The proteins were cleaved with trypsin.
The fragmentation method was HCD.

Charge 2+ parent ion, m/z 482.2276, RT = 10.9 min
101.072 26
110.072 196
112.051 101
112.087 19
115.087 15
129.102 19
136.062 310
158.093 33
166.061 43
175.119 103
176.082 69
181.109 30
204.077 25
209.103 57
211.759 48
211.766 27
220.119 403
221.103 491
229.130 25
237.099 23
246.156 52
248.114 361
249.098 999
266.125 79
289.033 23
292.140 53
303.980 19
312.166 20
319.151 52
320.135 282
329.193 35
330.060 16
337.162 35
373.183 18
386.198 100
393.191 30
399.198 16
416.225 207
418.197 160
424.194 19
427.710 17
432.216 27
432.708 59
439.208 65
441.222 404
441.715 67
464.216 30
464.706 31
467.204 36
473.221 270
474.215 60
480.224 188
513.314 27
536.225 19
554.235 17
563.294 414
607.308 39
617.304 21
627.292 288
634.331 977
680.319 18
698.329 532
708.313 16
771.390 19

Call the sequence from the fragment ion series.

Precursor at m/z 482.2276 and 2+, hence neutral mass 962.441 Da.

In the y series, reading runs from the C-terminus and begins at water plus a proton (19.018):
y1 175.119: +156.101 = R
y2 246.156: +71.037 = A
y3 393.191: +147.035 = M(+15.99)
y4 480.224: +87.033 = S
y5 627.292: +147.068 = F
y6 698.329: +71.037 = A
The whole peptide (MH+) lies 265.12 above the last y ion, matching a gap that fits H + Q (order open)

b series (read from the N-terminus; start 1.007, a proton):
b2 266.125: +265.118 = a gap that fits H + Q (order open)
b3 337.162: +71.037 = A

Reading, N- to C-terminus: <265.118>AFSM[+15.9949]AR (unresolved stretches are given as masses).

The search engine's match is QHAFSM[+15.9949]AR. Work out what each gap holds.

- QH: calculated 265.117, observed 265.118
Total: 962.439 Da calculated, 962.441 Da from the precursor.

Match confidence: firm
Peak assignments: 175.119 y1; 246.156 y2; 393.191 y3; 480.224 y4; 627.292 y5; 698.329 y6; 418.197 y7++; 266.125 b2; 337.162 b3; 158.093 y1-NH3; 229.130 y2-NH3; 329.193 y3-CH4SO; 416.225 y4-CH4SO; 563.294 y5-CH4SO; 634.331 y6-CH4SO; 680.319 y6-H2O; 771.390 y7-CH4SO; 386.198 y7-CH4SO++; 248.114 b2-H2O; 249.098 b2-NH3; 319.151 b3-H2O; 320.135 b3-NH3; 467.204 b4-NH3; 554.235 b5-NH3; 101.072 a1; 473.221 prec-H2O++; 181.109 internal HA-CO; 209.103 internal HA; 110.072 imm(H); 112.087 imm(R-NH3)